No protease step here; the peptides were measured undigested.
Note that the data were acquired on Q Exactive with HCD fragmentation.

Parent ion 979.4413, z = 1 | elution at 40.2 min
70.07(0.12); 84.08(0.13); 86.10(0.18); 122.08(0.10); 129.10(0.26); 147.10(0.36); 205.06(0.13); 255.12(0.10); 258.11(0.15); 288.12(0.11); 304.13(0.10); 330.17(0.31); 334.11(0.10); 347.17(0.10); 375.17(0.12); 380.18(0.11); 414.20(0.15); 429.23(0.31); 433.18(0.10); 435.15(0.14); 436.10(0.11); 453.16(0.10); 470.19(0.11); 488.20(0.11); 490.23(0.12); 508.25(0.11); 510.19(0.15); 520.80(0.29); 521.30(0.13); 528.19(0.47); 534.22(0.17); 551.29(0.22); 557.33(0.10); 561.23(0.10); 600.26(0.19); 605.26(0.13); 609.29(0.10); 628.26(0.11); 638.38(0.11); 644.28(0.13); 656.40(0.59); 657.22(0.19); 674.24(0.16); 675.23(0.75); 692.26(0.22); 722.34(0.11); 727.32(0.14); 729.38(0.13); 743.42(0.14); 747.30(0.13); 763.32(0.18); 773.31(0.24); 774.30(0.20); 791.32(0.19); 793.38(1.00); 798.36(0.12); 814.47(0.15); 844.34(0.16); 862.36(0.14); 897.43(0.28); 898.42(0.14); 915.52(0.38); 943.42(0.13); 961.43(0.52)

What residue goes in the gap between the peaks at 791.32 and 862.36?
The spacing comes out at 71.04. That corresponds to alanine (A), residue mass 71.04.

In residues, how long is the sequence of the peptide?
A total of 9 residues.

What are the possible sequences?
QETEGM(ox)VAV [near certain]

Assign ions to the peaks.
675.23  b_6-NH3
961.43  p-H2O
528.19  b_5-NH3
773.31  b_7-H2O
692.26  b_6
774.30  b_7-NH3
791.32  b_7
844.34  b_8-H2O
674.24  b_6-H2O
258.11  b_2
435.15  internal TEGM(ox)
862.36  b_8
727.32  b_7-CH4SO
798.36  b_8-CH4SO
375.17  internal GM(ox)VA
288.12  internal TEG
470.19  b_4-H2O
628.26  b_6-CH4SO
488.20  b_4
722.34  y_7
433.18  internal EGM(ox)V
304.13  internal GM(ox)V
334.11  internal EGM(ox)

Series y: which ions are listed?
y7.